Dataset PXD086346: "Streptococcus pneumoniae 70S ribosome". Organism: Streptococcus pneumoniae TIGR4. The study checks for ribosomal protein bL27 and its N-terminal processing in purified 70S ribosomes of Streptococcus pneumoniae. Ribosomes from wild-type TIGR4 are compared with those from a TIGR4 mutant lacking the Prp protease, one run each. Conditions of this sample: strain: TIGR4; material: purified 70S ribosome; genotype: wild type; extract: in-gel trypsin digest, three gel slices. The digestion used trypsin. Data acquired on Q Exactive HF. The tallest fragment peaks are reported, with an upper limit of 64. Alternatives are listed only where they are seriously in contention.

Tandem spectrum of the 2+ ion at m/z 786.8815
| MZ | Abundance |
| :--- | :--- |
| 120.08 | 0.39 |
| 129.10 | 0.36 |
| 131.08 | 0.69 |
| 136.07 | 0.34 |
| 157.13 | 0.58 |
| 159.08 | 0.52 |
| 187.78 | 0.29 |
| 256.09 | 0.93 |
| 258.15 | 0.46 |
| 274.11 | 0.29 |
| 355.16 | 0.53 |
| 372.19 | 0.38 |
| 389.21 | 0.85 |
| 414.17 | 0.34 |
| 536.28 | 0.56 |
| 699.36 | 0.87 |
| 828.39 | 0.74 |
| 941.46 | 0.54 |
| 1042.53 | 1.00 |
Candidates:
1. SADGTVTIEYFNQK (prob. 99%)
Modified residues: none
Formula: C69H105N17O25
Precursor mass error: +1.1 ppm
Share of listed intensity explained: 84%
Bonds covered: 7 of 13
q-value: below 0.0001
Organism: Streptococcus pneumoniae
Observed mass: 1571.748 Da
Peak labels: 120.08: imm F | 129.10: y1-H2O | 131.08: a2 | 136.07: imm Y | 159.08: b2 | 256.09: b3-H2O | 258.15: y2-NH3 | 372.19: y3-NH3 | 389.21: y3 | 414.17: b5-H2O | 536.28: y4 | 699.36: y5 | 828.39: y6 | 941.46: y7 | 1042.53: y8